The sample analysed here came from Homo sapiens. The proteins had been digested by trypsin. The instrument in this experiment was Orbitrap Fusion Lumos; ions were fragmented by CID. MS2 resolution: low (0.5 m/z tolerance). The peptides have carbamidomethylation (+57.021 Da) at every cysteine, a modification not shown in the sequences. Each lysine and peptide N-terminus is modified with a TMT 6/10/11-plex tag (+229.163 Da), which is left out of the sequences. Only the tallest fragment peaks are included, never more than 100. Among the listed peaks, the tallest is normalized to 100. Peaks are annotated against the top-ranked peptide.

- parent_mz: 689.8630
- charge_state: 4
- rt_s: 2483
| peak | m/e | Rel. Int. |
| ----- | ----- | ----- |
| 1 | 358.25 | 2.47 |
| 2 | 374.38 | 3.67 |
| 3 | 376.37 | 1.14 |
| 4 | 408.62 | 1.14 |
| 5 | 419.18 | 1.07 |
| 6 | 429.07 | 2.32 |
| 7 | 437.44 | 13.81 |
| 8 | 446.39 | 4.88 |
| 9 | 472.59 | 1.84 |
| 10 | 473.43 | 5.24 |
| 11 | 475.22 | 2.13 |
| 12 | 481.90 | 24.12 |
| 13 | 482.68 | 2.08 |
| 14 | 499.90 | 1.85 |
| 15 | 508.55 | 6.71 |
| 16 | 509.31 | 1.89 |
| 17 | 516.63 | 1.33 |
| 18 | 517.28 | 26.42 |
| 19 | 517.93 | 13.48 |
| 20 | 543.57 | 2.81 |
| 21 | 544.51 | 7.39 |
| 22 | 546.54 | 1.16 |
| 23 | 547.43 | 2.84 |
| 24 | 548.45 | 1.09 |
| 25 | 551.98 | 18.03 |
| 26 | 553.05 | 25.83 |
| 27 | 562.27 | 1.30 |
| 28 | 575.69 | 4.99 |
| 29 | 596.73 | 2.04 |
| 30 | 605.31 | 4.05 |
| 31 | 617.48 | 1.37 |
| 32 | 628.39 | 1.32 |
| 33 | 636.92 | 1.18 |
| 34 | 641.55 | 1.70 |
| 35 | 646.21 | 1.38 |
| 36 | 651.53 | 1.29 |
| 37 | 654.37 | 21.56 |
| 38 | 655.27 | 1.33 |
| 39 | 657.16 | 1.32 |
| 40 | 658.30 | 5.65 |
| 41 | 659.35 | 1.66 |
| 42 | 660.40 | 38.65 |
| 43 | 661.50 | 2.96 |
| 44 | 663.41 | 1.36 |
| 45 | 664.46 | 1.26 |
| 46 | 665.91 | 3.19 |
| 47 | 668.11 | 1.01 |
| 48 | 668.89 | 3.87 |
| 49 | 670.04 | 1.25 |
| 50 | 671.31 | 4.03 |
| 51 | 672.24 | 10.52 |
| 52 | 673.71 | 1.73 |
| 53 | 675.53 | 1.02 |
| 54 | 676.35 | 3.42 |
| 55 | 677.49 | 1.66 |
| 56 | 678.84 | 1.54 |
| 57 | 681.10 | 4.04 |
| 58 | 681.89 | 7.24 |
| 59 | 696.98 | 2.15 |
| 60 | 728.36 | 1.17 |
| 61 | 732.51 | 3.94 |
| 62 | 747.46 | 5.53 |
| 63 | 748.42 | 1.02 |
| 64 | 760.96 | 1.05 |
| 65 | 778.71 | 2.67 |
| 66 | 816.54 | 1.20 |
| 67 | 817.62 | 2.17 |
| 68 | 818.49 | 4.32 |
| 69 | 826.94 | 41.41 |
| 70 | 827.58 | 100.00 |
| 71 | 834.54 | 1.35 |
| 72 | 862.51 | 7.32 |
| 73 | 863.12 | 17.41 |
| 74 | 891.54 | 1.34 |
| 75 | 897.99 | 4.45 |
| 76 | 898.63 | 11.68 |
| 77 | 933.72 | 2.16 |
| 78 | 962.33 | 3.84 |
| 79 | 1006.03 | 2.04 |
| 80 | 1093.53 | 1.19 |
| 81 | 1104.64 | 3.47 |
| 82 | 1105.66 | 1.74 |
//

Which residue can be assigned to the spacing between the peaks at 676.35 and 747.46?
Delta = 71.11; match: alanine (A) (residue mass 71.04).

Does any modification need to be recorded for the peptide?
No reportable modification.

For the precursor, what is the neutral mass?
Taking the proton mass 1.00728 off the m/z and then multiplying by 4 gives 2755.423 Da.

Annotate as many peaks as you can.
  778.71 y14²⁺
  826.94 y15²⁺
  551.98 y15³⁺
  862.51 y16²⁺
  897.99 y17²⁺
  933.72 y18²⁺
  475.22 b3
  676.35 b5
  747.46 b6
  481.90 b9²⁺
  517.28 b10²⁺
  1104.64 b11
  553.05 b11²⁺
  658.30 b5-H2O
  659.35 b5-H2O isotope
  677.49 b5 isotope
  748.42 b6 isotope
  1105.66 b11 isotope

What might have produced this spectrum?
SSASNASGAAAPTLPAHPSTLTHPQR (near certain)

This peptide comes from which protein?
Tyrosine-protein kinase ZAP-70 (ZAP70, P43403), residues 257 to 282.

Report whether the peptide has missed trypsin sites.
No missed sites.

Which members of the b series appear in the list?
b3, b5, b6, b9, b10 and b11.

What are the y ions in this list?
y14, y15, y16, y17 and y18.